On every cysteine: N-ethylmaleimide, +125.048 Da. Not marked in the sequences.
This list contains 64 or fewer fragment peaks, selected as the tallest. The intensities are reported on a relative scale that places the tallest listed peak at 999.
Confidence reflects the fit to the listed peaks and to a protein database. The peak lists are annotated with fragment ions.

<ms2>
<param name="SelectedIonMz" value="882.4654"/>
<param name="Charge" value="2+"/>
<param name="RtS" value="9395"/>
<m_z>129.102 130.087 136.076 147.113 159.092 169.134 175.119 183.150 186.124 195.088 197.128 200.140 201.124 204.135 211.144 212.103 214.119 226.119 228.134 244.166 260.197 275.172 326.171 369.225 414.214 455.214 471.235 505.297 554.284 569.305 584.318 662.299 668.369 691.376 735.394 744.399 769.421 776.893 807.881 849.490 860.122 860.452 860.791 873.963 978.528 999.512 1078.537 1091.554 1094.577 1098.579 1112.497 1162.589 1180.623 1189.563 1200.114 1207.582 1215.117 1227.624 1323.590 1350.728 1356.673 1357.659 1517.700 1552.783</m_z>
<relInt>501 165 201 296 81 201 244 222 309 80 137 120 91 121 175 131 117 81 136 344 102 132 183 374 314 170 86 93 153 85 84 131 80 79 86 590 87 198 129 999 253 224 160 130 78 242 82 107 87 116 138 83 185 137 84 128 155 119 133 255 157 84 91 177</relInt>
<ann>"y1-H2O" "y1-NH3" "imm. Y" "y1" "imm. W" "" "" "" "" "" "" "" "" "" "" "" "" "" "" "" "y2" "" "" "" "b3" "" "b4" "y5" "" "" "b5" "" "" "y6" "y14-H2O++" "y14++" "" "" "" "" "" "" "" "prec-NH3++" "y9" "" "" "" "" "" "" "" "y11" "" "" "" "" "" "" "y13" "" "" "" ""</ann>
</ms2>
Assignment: YLHGLTTSSLWSGTLK - strong
Mods: none
Chemical formula: C81H126N20O24
Monoisotopic mass: 1762.9254 Da
Precursor mass error: -5.2 ppm
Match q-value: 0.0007
Order not fixed by the main ion series: Y1-L2, S8-L10, S12-T14

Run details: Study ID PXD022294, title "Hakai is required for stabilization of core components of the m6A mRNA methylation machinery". The sample is from Drosophila melanogaster. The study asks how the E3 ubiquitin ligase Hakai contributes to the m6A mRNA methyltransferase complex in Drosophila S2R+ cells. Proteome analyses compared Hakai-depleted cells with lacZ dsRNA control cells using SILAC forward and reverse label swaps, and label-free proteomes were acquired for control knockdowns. Conditions of this sample: strain: S2R+; material: cells; genotype: control knockdown (lacZ dsRNA). Enzymatic digestion was performed using trypsin. The mass spectrometer used was Q Exactive Plus, with HCD as the fragmentation method.